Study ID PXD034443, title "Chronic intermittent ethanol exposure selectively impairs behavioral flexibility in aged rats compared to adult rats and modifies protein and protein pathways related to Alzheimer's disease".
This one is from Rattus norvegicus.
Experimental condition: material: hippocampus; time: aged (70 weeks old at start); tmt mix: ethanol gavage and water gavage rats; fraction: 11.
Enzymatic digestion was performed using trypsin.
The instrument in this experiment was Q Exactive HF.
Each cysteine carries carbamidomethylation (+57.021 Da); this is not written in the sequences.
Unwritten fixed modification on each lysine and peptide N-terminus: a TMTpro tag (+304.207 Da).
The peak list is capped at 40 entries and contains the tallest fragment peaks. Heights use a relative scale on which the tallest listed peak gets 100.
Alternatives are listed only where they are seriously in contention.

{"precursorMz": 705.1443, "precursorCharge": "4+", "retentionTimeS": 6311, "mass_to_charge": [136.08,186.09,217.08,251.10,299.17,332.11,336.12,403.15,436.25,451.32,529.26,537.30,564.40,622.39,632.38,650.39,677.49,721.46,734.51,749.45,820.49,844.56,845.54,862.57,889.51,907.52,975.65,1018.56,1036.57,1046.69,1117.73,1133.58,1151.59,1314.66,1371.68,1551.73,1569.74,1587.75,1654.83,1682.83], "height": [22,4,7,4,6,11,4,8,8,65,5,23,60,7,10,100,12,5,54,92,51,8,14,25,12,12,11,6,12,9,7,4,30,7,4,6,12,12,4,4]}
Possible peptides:
* MTLVASEDYGDTLAAIQGLLK [0.99]
Share of listed intensity explained: 97%
Backbone bonds with an ion: 19 of 20
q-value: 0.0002
Measured neutral mass: 2816.548 Da
Order taken from the database: D11-T12
Interpreted peaks: immonium Y at 136.08, internal-QG at 186.09, internal-SE at 217.08, internal-IQG at 299.17, internal-SED at 332.11, internal-DYG at 336.12, internal-ASED at 403.15, b1 at 436.25, y1 at 451.32, b2 at 537.30, y2 at 564.40, a3 at 622.39, b3-H2O at 632.38, b3 at 650.39, y3 at 677.49, a4 at 721.46, y4 at 734.51, b4 at 749.45, b5 at 820.49, y5-NH3 at 845.54, y5 at 862.57, b6-H2O at 889.51, b6 at 907.52, y6 at 975.65, b7-H2O at 1018.56, b7 at 1036.57, y7 at 1046.69, y8 at 1117.73, b8-H2O at 1133.58, b8 at 1151.59, b9 at 1314.66, b10 at 1371.68, b12-H2O at 1569.74, b12 at 1587.75, b13-H2O at 1682.83